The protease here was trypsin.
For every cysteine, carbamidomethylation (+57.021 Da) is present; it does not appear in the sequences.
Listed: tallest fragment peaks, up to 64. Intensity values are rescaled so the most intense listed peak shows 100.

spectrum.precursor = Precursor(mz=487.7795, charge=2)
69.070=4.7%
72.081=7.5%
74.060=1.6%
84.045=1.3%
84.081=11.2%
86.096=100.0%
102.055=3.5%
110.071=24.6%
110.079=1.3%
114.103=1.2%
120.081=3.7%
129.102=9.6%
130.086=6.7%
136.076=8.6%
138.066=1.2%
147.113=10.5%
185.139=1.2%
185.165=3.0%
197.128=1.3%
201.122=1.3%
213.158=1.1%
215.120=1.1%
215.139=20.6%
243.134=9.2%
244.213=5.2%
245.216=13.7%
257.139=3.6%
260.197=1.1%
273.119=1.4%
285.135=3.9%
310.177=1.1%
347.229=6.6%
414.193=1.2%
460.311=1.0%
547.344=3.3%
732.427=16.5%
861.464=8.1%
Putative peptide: IEGQSLSLK
Est. probability: 99%
Modified residues: none
Elemental formula: C42H75N11O15
Error: +0.0 ppm
Bond coverage: 7 of 8
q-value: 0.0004
Order taken from the database: G3-Q4
Peak annotations:
* 84.045 = imm(E-H2O)
* 84.081 = imm(K-NH3)
* 86.096 = imm(L/I)
* 102.055 = imm(E)
* 129.102 = y1-H2O+
* 130.086 = y1-NH3+
* 147.113 = y1+
* 201.122 = internal SL
* 215.139 = a2+
* 243.134 = b2+
* 260.197 = y2+
* 273.119 = internal GQS
* 347.229 = y3+
* 460.311 = y4+
* 547.344 = y5+
* 732.427 = y7+
* 861.464 = y8+